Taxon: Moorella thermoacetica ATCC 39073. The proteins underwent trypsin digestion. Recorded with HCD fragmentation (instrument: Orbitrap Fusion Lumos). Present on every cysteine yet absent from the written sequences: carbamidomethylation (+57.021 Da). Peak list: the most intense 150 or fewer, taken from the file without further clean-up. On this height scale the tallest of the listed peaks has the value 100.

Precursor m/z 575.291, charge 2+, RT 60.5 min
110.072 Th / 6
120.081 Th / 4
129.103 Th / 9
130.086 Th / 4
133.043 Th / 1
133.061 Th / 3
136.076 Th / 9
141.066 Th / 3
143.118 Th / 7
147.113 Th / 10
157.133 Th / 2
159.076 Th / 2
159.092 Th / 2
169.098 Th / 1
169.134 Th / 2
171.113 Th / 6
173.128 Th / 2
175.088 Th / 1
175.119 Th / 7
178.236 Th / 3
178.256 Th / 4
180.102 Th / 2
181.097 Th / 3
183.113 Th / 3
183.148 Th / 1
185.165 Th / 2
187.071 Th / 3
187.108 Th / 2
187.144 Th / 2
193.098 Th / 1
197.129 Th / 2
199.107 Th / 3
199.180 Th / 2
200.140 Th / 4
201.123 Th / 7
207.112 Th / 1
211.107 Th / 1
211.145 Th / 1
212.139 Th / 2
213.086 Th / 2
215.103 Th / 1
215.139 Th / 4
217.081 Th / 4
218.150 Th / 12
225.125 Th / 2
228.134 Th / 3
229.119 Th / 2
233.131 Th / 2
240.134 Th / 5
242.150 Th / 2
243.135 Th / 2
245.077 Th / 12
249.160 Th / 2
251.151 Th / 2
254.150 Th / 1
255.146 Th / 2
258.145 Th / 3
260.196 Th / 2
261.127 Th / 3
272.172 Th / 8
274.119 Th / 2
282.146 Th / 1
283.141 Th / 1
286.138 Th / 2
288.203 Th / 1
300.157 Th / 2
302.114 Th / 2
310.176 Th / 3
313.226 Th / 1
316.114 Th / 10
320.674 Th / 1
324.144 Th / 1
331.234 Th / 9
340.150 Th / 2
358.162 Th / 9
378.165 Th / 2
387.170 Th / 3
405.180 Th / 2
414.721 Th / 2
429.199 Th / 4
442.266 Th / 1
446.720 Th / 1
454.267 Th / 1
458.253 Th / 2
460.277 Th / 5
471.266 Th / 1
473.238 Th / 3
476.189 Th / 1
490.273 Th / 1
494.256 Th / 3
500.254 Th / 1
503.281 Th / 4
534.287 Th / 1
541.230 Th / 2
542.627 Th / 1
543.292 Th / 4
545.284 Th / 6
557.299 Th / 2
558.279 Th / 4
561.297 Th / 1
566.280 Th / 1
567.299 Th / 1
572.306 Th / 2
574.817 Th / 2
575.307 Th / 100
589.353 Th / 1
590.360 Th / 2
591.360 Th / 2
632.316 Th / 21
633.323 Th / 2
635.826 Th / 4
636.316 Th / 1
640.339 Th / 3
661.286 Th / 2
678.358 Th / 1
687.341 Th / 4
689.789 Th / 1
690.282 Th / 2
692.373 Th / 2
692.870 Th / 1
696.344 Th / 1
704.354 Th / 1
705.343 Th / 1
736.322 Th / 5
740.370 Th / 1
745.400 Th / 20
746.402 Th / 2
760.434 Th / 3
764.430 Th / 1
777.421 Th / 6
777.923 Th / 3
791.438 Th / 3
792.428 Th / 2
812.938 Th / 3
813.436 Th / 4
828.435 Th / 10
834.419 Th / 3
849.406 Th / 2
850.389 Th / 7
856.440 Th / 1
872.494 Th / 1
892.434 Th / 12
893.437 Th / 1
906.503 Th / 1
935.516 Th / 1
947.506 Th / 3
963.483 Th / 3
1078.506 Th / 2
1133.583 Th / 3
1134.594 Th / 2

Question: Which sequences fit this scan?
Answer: GSIM(ox)LSSWPR (0.99)

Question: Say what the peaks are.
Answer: imm. W = 159.092, y1 = 175.119, b3-H2O = 240.134, y2-NH3 = 255.146, b3 = 258.145, y2 = 272.172, b4-H2O = 387.170, b4 = 405.180, y7-CH4SO(2+) = 414.721, y7(2+) = 446.720, b5-CH4SO = 454.267, y3 = 458.253, y8-H2O(2+) = 494.256, b5-H2O = 500.254, precursor-CH4SO(2+) = 543.292, y4 = 545.284, precursor-H2O(2+) = 566.280, y5 = 632.316, y5 13C = 633.323, y6 = 745.400, y6 13C = 746.402, y7-CH4SO = 828.435, y7 = 892.434, y7 13C = 893.437

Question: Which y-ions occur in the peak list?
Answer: y1, y2, y3, y4, y5, y6 and y7.

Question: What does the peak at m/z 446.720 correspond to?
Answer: The ion y7(2+) gives the peak at m/z 446.720; it corresponds to the last 7 residues (MLSSWPR), charge 2+.

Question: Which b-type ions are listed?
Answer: b3 and b4.

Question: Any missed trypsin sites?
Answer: Missed sites: 0.